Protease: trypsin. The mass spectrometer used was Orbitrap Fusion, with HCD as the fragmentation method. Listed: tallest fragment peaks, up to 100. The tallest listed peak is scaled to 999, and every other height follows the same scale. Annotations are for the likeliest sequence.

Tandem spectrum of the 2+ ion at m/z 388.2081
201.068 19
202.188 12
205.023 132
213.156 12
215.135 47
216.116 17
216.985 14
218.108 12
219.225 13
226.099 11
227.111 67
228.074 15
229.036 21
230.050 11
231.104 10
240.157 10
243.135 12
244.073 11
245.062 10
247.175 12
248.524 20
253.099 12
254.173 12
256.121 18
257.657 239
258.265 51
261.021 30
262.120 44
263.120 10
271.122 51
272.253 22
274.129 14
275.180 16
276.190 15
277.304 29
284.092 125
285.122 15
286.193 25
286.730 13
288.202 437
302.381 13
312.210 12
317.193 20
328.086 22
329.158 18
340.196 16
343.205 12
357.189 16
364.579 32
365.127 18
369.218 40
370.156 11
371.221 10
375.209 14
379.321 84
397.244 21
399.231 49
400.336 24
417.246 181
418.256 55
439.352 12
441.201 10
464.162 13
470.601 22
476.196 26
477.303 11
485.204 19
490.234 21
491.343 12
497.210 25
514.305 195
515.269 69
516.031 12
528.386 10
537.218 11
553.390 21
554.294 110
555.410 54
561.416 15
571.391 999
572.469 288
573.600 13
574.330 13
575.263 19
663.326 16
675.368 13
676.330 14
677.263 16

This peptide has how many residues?
It contains 7 residues.

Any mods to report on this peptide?
No modification to report.

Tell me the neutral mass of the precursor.
Applying (m/z − 1.00728) × 2 yields 774.402 Da.

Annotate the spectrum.
288.202 = y2 +IR, 417.246 = y3 +E, 514.305 = y4 +P, 257.657 = y4^2+, 262.120 = b3 +GFG, 399.231 = y3-H2O, 554.294 = y5-NH3, 263.120 = b3 isotope, 418.256 = y3 isotope

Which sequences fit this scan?
GFGPEIR
Probability: 95%